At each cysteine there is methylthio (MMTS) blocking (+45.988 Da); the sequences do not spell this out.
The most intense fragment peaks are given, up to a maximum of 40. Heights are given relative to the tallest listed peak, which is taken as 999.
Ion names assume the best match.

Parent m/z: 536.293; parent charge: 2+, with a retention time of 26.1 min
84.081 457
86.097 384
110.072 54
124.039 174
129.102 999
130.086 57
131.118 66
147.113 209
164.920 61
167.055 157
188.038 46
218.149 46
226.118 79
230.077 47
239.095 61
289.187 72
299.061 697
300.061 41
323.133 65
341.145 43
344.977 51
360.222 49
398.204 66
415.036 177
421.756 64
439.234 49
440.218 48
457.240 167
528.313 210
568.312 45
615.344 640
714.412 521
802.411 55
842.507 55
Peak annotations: y(1) 147.11; y(2) 218.15; y(3) 289.19; y(4) 360.22; y(6) 528.31; y(7) 615.34; y(8) 714.41; y(9) 842.51; y(9)^2 421.76; b(2) 230.08; b(4) 457.24; y(1)-18 129.10; y(1)-17 130.09; b(3)-17 341.15; b(4)-17 440.22; Imm-K-17 84.08
Sequences that fit:
1. DNKVSPAAAAK (confidence 0.99)
Calculated mass: 1070.5720 Da
Share of listed intensity explained: 61%
Cleavages seen: 8 of 10
From protein: Small ribosomal subunit protein eS26B (RPS26B, P39939)

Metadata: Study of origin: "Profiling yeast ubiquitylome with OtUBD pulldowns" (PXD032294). Organism: Saccharomyces cerevisiae. Sample conditions: material: whole cell lysate, affinity pulldown eluate; medium: YPD; time: mid-exponential phase. The sample was digested using trypsin. For these measurements the instrument was Q Exactive.